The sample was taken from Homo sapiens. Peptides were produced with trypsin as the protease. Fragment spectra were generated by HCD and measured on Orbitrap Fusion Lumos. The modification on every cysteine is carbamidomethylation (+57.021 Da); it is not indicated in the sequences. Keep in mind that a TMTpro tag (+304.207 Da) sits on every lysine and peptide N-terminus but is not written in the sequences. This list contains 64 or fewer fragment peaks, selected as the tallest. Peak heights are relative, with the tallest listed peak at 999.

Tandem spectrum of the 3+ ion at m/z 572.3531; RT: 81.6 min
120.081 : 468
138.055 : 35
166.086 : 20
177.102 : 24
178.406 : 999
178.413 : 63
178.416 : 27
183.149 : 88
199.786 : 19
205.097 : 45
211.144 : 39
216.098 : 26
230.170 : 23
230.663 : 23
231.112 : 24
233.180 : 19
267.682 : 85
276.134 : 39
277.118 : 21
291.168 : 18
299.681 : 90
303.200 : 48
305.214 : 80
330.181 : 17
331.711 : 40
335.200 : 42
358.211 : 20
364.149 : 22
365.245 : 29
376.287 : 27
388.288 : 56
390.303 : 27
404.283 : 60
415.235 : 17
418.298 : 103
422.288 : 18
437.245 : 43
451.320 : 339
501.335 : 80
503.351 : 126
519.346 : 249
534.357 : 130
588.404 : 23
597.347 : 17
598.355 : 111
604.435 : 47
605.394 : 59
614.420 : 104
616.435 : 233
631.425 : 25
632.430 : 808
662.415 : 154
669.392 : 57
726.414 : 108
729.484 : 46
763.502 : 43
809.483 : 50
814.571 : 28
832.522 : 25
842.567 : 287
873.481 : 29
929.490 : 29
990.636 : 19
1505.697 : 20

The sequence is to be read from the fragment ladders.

The precursor appears at m/z 572.3531 with charge 3+; its neutral mass is 1714.037 Da.

Starting from water plus a proton (19.018), the y series reads from the C-terminus:
y1 451.320: +432.302 = K(+304.21)
y2 598.355: +147.035 = M(+15.99)
y3 669.392: +71.037 = A
y4 726.414: +57.022 = G
y5 873.481: +147.067 = F
Step from the last y ion to MH+: 841.56 = a stretch that the mass alone does not identify

With a proton (1.007) as the starting point, the b ladder from the N-terminus reads:
b1 418.298: +417.291 = L/I with the terminal +304.21
b2 519.346: +101.048 = T
b3 632.430: +113.084 = L/I
b4 729.484: +97.054 = P
b5 842.567: +113.083 = L/I

matched_peptide = LTLPLFGAM(+15.99)K; calculated_mass = 1714.035 Da. Caveat: nothing in these steps tells L from I.

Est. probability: 99%
What each peak is: [(120.081, "imm(F)"), (177.102, "internal FG-CO"), (183.149, "internal LP-CO"), (205.097, "internal FG"), (211.144, "internal LP"), (267.682, "y2-CH4SO++"), (276.134, "internal FGA"), (291.168, "y2-NH3++"), (299.681, "y2++"), (303.200, "y3-CH4SO++"), (305.214, "intact tag"), (335.200, "y3++"), (358.211, "internal PLF"), (390.303, "a1"), (415.235, "internal PLFG"), (418.298, "b1"), (437.245, "y5++"), (451.320, "y1"), (501.335, "b2-H2O"), (519.346, "b2"), (534.357, "y2-CH4SO"), (598.355, "y2"), (604.435, "a3"), (605.394, "y3-CH4SO"), (614.420, "b3-H2O"), (632.430, "b3"), (662.415, "y4-CH4SO"), (669.392, "y3"), (726.414, "y4"), (729.484, "b4"), (809.483, "y5-CH4SO"), (814.571, "a5"), (842.567, "b5"), (873.481, "y5")]